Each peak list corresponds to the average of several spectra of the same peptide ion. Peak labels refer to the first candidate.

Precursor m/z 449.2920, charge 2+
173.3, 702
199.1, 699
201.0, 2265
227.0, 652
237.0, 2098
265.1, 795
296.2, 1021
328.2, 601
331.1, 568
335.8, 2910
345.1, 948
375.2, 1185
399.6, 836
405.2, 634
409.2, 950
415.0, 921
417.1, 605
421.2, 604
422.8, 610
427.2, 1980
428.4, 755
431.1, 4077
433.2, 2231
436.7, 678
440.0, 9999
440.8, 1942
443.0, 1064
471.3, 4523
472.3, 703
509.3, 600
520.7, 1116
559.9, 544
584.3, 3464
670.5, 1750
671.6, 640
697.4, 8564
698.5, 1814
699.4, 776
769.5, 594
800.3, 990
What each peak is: 471.3 y4, 584.3 y5 +I, 697.4 y6 +I, 399.6 y7++ +T, 201.0 b2 +VT, 427.2 b4 +II, 296.2 b3-H2O, 409.2 b4-H2O, 440.0 p-H2O++, 428.4 b4 13C, 472.3 y4 13C, 698.5 y6 13C
Rank 1: VTIIPLNK [very strong, 99%]
Calculated mass: 896.5695 Da | Source protein: Structural maintenance of chromosomes protein 2 (cut14, P41003) | Position in protein: 575-582

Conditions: Material from Schizosaccharomyces pombe was analysed. Acquired with CID fragmentation. Fragment masses are of low resolution, good to about 0.5 m/z.